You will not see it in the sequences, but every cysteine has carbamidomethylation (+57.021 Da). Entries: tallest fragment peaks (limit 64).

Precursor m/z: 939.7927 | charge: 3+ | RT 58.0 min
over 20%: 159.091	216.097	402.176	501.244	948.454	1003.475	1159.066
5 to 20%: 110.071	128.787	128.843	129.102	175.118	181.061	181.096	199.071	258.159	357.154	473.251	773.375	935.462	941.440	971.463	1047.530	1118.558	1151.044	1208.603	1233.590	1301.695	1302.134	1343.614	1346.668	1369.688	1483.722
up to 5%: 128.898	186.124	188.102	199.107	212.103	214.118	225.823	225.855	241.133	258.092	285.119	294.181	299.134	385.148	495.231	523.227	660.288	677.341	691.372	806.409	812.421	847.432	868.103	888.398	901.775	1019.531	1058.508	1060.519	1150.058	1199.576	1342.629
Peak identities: y1 +R (175.118); y6 (691.372); y8 +PC (948.454); y9 +V (1047.530); y10 +A (1118.558); y11 +D (1233.590); y12 +L (1346.668); y13 +H (1483.722); y18^2+ (1003.475); y21^2+ +PTL (1159.066); y22^2+ +V (1208.603); b2 +SQ (216.097); b3 +W (402.176); b4 +V (501.244); b7 +PTL (812.421); b17^2+ (935.462); y21-H2O^2+ (1150.058); b2-NH3 (199.071); b3-NH3 (385.148); a2 (188.102); a4 (473.251); int. PT-H2O (181.096); int. PT (199.107); int. PN (212.103); int. PC (258.092); int. PNS (299.134); int. PNSSH (523.227); imm. H (110.071); imm. W (159.091)
Candidate: SQWVPTLPNSSHHLDAVPCSTTINR (confidence 99%)
Formula: C121H189N37O39S; Calculated monoisotopic mass: 2816.3664 Da; Error: -3.6 ppm; Bonds covered: 12 of 24; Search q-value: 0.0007; From protein: SWI/SNF-related matrix-associated actin-dependent regulator of chromatin subfamily B member 1 (SMARCB1, Q12824); Position in protein: 129-153; Organism: Homo sapiens; Precursor neutral mass: 2816.356 Da; Stretches of unproven order: S1-Q2, P5-L7, P8-H12, P18-C19, S20-N24

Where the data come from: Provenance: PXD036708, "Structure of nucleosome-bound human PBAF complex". The sample was prepared from Homo sapiens. PBAF (expressed in Expi293F cells) mixed 1:1 with acetylated nucleosome plus ADP-BeF3, cross-linked with DSS, acetone precipitated, reduced, alkylated, trypsin digested, C18 desalted; EASY-nLC, Q Exactive DDA, pLink2 analysis. Sample conditions: strain: Expi293F; material: purified recombinant PBAF complex bound to acetylated nucleosome; treatment: DSS cross-linking with ADP-BeF3. Protein cleavage by trypsin. Instrument: Q Exactive (fragmentation by HCD).